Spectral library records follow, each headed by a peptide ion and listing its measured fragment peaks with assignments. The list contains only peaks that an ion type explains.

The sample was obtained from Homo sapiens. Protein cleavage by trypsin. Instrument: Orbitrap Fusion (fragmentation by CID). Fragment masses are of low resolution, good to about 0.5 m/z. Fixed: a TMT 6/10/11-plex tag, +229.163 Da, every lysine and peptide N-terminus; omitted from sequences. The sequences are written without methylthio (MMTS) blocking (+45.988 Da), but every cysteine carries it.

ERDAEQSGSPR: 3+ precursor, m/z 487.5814
```
255.10 : 12 = y2-NH3
272.20 : 14 = y2
315.73 : 100 = b3 2+
359.23 : 13 = y3 or b1
415.89 : 69 = b5 2+
481.66 : 91 = prec-H2O 3+
503.25 : 42 = y5
523.48 : 17 = b7 2+
551.93 : 27 = y10 2+ or b8 2+
586.46 : 25 = b9-H2O 2+
595.36 : 82 = b9 2+
613.33 : 21 = b3-NH3 or y6-H2O
631.33 : 32 = y6
634.99 : 10 = b10-H2O 2+
643.87 : 19 = b10 2+
831.48 : 31 = y8
```
ID confidence: near certain

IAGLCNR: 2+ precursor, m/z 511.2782
```
175.13 : 9 = y1
272.12 : 6 = y2-NH3
289.09 : 4 = y2
315.28 : 17 = a1
343.25 : 32 = b1
414.29 : 16 = b2
421.18 : 6 = y3-NH3
471.32 : 51 = b3
472.26 : 6 = b3 isotope
502.64 : 100 = prec-H2O 2+
556.35 : 8 = a4
584.44 : 44 = b4
608.18 : 18 = y5
679.34 : 57 = y6
680.33 : 6 = y6 isotope
733.37 : 28 = b5
734.21 : 3 = b5 isotope
819.48 : 3 = a6
847.57 : 28 = b6
```
ID confidence: near certain